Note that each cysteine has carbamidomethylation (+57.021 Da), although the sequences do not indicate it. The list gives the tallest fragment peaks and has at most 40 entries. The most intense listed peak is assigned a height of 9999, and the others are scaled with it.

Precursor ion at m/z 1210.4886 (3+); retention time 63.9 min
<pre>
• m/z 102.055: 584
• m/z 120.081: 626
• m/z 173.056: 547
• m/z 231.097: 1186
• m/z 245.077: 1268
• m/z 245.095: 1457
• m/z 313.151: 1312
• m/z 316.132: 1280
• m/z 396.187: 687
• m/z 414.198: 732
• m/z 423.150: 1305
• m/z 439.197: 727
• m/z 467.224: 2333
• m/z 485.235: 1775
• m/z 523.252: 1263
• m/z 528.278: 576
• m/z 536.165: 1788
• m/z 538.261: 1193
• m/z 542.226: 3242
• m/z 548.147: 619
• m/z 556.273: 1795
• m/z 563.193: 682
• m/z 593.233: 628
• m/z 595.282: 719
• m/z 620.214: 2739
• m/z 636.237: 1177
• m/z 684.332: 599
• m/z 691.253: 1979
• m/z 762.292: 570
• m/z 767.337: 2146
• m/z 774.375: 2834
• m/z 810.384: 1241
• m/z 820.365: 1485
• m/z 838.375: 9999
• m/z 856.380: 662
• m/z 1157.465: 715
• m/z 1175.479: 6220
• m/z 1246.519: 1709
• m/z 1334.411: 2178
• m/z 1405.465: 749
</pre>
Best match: M[Oxidation]PAPEPGAAPSNEEDDSDDDDVLAPSGATAAGAGDEGD (fairly high, 90%)
PTMs: oxidation on M1; Elemental formula: C144H217N39O69S; Calculated mass: 3628.4391 Da; Precursor error: +1.3 ppm; Intensity explained: 70%; Source protein: Ran-binding protein 3 (RANBP3, Q9H6Z4); Protein positions: 523-560; Order taken from the database: M1-P2, P4-E5, P6-A8, P10-L23, P25-T29, A33-D38
Annotated peaks: {"imm. E": 102.06, "y2-H2O": 173.06, "int ED": 245.08, "b2": 245.10, "int APSG": 313.15, "b3": 316.13, "int PSGAT": 414.20, "int PSGATA": 485.24, "int PEPGAA": 523.25, "b5": 542.23, "y6": 563.19, "y7": 620.21, "y8": 691.25, "y9": 762.29, "b8": 767.34, "b9-CH4SO": 774.38, "a9": 810.38, "b9-H2O": 820.37, "b9": 838.38, "y14-H2O": 1157.47, "y14": 1175.48, "y15": 1246.52}

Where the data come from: Source organism: Homo sapiens. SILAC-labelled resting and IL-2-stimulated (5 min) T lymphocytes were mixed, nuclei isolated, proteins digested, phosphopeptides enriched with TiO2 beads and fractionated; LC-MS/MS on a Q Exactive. Sample details: material: T lymphocyte nuclei; extract: TiO2 phosphopeptide enrichment; silac mix: resting vs IL-2 stimulated 5 min. Note that fragmentation was by HCD.